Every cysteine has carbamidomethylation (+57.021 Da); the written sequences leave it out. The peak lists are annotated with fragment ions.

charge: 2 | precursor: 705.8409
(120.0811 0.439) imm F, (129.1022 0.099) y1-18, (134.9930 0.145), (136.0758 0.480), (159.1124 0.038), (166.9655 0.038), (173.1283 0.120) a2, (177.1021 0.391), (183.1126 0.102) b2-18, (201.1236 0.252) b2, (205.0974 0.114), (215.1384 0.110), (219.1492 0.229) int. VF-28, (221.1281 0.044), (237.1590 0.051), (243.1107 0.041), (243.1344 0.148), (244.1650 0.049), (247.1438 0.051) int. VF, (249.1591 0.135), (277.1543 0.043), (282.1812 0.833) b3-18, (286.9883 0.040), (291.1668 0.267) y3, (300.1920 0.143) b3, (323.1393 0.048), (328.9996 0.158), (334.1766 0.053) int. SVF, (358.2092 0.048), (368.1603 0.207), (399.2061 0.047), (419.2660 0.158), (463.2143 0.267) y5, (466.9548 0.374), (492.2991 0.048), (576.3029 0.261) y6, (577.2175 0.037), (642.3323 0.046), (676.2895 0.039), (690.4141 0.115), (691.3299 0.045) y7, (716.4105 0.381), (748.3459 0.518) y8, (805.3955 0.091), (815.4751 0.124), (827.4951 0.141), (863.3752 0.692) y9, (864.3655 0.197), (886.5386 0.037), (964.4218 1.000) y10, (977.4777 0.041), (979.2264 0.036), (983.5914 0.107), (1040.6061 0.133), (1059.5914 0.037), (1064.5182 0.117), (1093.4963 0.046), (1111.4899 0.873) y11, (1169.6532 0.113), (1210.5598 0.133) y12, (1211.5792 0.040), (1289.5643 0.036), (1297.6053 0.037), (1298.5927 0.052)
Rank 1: LSVFTDGDLGDSGK [very high, 99%]
Mods: none | Formula: C60H95N15O24 | Theoretical neutral mass: 1409.6674 Da | Share of listed intensity explained: 56% | Protein: Clustered mitochondria protein homolog (CLUH, O75153) | Neutral mass: 1409.667 Da | Residues whose order the peaks leave open: L1-S2, G10-D11, S12-K14

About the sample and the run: This one is from Homo sapiens. The experiment used HCD for fragmentation.